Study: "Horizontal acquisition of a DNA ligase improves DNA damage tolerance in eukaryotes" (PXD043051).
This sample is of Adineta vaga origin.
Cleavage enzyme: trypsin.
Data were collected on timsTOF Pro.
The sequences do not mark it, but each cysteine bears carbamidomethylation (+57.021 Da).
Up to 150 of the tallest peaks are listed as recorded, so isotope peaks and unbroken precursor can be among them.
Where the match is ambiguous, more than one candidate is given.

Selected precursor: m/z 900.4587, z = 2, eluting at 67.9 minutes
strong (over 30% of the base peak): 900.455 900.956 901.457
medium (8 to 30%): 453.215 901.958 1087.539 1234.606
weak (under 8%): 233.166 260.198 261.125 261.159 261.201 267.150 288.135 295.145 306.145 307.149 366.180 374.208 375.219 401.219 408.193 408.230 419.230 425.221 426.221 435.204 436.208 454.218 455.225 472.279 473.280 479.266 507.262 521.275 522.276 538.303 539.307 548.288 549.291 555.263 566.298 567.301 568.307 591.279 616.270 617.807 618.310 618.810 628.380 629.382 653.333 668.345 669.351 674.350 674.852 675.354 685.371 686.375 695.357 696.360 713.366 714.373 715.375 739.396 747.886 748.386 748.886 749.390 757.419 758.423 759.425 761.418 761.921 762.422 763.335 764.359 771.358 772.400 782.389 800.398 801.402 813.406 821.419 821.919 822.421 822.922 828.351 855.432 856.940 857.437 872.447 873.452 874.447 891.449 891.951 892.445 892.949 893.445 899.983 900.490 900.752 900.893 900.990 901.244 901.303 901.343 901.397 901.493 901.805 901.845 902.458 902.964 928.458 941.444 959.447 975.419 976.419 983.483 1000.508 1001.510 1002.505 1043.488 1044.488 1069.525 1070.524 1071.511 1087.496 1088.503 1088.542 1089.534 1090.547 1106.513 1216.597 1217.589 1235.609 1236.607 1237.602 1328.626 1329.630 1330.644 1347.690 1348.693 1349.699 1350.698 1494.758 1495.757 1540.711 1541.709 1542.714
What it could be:
  SAFFLFSQDERPDIK	very strong, 99%
Molecular formula: C83H122N20O25; Mass error: +7.7 ppm; Intensity explained: 57%; Precursor neutral mass: 1798.903 Da
Peak identities:
900.455: precursor^2
1087.539: y9
1234.606: y10
453.215: b4
306.145: b3
757.419: y6
566.298: b5
1235.609: y10+i
1088.542: y9+i
821.419: y13^2
872.447: y7
747.886: y12^2
472.279: y4
260.198: y2
748.386: y12^2+i
628.380: y5
1000.508: y8
821.919: y13^2+i
538.303: a5
425.221: a4
1347.690: y11
1236.607: y10+2i
674.350: y11^2
891.951: precursor-17^2
548.288: b5-18
758.423: y6+i
713.366: b6
1348.693: y11+i
567.301: b5+i
822.421: y13^2+2i
674.852: y11^2+i
1001.510: y8+i
454.218: b4+i
873.452: y7+i
748.886: y12^2+2i
617.807: y10^2
1540.711: b13
435.204: b4-18
307.149: b3+i
695.357: b6-18
891.449: precursor-18^2
685.371: a6
714.373: b6+i
549.291: b5-18+i
1328.626: b11
618.310: y10^2+i
1541.709: b13+i
629.382: y5+i
1329.630: b11+i
1349.699: y11+2i
1070.524: y9-17
295.145: int FF
1217.589: y10-17
675.354: y11^2+2i
408.230: int FFL
539.307: a5+i
426.221: a4+i
822.922: y13^2+3i
473.280: y4+i
1043.488: b9
800.398: b7
749.390: y12^2+3i
1237.602: y10+3i
874.447: y7+2i
856.940: y14^2
1495.757: y12+i
782.389: b7-18
288.135: b3-18
1494.758: y12
267.150: int FF-28
983.483: y8-17
1002.505: y8+2i
759.425: y6+2i
696.360: b6-18+i
1330.644: b11+2i
801.402: b7+i
479.266: int AFFL
1069.525: y9-18
857.437: y14^2+i
568.307: b5+2i
686.375: a6+i
1542.714: b13+2i
1044.488: b9+i
1350.698: y11+3i
1216.597: y10-18
855.432: y7-17
436.208: b4-18+i
366.180: int AFF
455.225: b4+2i
618.810: y10^2+2i
261.201: y2+i
715.375: b6+2i
233.166: int FL-28
375.219: y3
928.458: b8
261.159: int FL
772.400: a7